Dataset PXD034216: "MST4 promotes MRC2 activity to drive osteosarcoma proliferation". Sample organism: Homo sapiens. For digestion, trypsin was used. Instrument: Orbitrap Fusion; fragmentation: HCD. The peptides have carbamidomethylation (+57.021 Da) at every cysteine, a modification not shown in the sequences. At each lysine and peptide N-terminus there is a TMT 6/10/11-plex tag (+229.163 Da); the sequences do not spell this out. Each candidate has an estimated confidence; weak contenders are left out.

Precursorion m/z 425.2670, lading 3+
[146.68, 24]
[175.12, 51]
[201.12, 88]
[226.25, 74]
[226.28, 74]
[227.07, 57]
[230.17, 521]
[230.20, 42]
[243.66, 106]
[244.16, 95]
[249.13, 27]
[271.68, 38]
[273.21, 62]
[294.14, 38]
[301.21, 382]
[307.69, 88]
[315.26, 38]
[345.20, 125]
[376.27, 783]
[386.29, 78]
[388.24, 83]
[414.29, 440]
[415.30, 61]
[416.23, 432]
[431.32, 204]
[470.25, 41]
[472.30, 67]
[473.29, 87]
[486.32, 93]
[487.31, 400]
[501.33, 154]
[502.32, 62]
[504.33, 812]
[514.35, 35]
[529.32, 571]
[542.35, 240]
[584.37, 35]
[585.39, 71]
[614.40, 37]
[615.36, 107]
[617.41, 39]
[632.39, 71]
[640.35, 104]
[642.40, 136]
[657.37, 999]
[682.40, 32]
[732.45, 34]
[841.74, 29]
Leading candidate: ALQDIQK
P(correct): 99%
Other contenders: none found
Mods: only the fixed ones
Molecular formula: C51[13C]8H102N12[15N]2O16
Error: -1.2 ppm
Bonds covered: 6 of 6
Order not fixed by the main ion series: none
What each peak is: b4 657.37, y2 504.33, y1 376.27, intact tag 230.17, b2 414.29, b1 301.21, b3 542.35, b4-NH3 640.35, y2-NH3 2+ 244.16, y2-H2O 486.32, a2 386.29, a1 273.21, y3 617.41, y4 732.45